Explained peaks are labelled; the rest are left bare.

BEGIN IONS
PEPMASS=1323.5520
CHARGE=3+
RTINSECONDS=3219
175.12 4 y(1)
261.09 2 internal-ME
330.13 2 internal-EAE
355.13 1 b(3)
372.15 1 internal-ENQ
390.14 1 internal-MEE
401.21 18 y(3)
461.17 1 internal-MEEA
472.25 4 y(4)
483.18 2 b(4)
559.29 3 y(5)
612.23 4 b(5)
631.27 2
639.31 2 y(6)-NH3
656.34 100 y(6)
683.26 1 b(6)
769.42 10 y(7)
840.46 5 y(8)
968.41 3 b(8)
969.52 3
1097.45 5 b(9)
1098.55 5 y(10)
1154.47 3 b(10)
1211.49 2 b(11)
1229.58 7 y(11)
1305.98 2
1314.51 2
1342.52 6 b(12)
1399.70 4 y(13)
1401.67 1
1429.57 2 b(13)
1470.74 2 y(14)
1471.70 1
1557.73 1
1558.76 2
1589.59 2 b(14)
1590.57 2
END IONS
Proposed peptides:
* (-17.03)-QENQEAEREGGMSC(+57.02)SC(+57.02)SSGSGEASAGLMEEALPSAPER, probability 99%
Modified residues: cyclisation to pyroglutamate on the N-terminus, carbamidomethylation on C14 and carbamidomethylation on C16 | Share of listed intensity explained: 93% | Taxon: Homo sapiens

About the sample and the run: Species of origin: Homo sapiens. Experimental condition: strain: HEK293T; medium: DMEM with 10% fetal calf serum and 2 mM glutamine; method: Q Exactive, HCD, label-free. Proteins were proteolysed with trypsin. These are HCD spectra.